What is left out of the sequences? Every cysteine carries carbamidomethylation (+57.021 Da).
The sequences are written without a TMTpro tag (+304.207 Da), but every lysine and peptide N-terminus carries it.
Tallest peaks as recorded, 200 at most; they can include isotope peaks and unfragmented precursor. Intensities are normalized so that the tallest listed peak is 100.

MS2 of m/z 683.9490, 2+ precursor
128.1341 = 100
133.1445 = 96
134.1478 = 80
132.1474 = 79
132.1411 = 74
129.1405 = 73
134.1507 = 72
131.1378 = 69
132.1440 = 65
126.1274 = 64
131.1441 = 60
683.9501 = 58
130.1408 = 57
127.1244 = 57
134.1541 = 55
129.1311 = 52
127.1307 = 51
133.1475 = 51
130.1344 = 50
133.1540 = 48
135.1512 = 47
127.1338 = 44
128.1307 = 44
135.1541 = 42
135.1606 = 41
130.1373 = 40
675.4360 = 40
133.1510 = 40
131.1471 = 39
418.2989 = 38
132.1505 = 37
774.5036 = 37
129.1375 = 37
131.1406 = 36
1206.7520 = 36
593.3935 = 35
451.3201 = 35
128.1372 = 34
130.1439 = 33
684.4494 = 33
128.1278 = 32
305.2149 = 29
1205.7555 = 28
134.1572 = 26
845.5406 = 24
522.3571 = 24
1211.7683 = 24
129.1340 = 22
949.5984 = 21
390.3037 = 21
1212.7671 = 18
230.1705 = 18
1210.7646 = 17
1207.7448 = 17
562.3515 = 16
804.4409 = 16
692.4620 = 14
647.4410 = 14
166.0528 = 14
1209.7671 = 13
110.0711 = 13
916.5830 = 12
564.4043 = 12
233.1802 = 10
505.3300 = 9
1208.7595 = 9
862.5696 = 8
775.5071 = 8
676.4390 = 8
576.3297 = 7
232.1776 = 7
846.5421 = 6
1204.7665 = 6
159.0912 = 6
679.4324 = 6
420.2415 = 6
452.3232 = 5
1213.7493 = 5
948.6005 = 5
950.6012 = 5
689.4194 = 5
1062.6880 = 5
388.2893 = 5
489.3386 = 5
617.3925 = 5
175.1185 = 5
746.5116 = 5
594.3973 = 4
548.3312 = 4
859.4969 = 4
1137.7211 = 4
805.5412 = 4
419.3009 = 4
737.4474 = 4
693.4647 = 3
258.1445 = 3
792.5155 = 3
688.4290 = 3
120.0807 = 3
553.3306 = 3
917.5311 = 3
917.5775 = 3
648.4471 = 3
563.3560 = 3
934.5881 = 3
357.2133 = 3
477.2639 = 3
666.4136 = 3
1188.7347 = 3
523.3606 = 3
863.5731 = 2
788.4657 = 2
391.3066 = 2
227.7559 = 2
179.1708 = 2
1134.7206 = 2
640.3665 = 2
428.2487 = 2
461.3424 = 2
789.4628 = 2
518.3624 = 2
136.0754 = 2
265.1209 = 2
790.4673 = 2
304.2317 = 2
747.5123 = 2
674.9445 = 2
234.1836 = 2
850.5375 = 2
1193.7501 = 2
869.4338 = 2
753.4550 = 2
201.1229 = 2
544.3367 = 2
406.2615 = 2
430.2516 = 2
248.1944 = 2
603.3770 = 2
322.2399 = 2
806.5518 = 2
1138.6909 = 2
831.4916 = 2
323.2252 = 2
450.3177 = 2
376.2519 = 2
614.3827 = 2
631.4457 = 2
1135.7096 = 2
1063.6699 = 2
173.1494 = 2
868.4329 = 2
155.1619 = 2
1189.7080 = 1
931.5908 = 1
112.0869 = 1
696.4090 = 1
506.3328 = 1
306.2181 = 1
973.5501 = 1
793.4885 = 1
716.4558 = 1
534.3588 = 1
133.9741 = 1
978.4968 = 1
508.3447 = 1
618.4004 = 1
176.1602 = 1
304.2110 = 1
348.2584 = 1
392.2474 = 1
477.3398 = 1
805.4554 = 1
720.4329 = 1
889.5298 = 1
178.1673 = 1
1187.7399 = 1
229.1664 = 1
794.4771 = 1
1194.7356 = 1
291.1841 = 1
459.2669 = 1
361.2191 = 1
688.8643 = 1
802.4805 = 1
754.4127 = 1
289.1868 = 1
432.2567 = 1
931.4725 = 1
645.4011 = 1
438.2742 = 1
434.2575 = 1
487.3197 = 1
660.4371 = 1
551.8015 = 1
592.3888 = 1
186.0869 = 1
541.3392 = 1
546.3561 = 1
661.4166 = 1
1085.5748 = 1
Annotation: y1 451.3201, y2 522.3571, y3 593.3935, y4 692.4620, y5 805.5412, y6 862.5696, y7 949.5984, b1 418.2989, b2 505.3300, b3 562.3515, b4 675.4360, b5 774.5036, b6 845.5406, b7 916.5830, y7-H2O 931.5908, b2-H2O 487.3197, b3-H2O 544.3367, a1 390.3037, a2 477.3398, a3 534.3588, a4 647.4410, a5 746.5116, prec-H2O++ 674.9445, prec++ 683.9501, int. SGL 258.1445, int. SGLV 357.2133, tag ion 305.2149, tag reporter 126.1274, tag reporter 127.1244, tag reporter 127.1307, tag reporter 127.1338, tag reporter 128.1278, tag reporter 128.1307, tag reporter 128.1341, tag reporter 128.1372, tag reporter 129.1311, tag reporter 129.1340, tag reporter 129.1375, tag reporter 129.1405, tag reporter 130.1344, tag reporter 130.1373, tag reporter 130.1408, tag reporter 130.1439, tag reporter 131.1378, tag reporter 131.1406, tag reporter 131.1441, tag reporter 131.1471, tag reporter 132.1411, tag reporter 132.1440, tag reporter 132.1474, tag reporter 132.1505, tag reporter 133.1445, tag reporter 133.1475, tag reporter 133.1510, tag reporter 133.1540, tag reporter 134.1478, tag reporter 134.1507, tag reporter 134.1541, tag reporter 134.1572, tag reporter 135.1512, tag reporter 135.1541, tag reporter 135.1606, tag ion M+1 306.2181, a1 M+1 391.3066, b1 M+1 419.3009, y1 M+1 452.3232, b2 M+1 506.3328, y2 M+1 523.3606, b3 M+1 563.3560, y3 M+1 594.3973, a4 M+1 648.4471, b4 M+1 676.4390, prec++ M+1 684.4494, y4 M+1 693.4647, a5 M+1 747.5123, b5 M+1 775.5071, y5 M+1 806.5518, b6 M+1 846.5421, y6 M+1 863.5731, y7 M+1 950.6012
Peptide matches:
1. ISGLVAAK | 0.99
Mods: only the fixed ones
Chemical formula: C50[13C]14H113N11[15N]4O16
Precursor error: -0.5 ppm
Backbone bonds with an ion: 7 of 7
From protein: Serine hydroxymethyltransferase, mitochondrial (SHMT2, P34897)
Protein positions: 255-262
Measured neutral mass: 1365.883 Da
Cleavage: one end was not made by the enzyme

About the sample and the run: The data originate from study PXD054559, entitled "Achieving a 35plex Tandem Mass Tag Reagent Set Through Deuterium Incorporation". Sample species: Homo sapiens. The sample: material: cells. The proteins were cleaved with trypsin. Fragment ions were generated by HCD.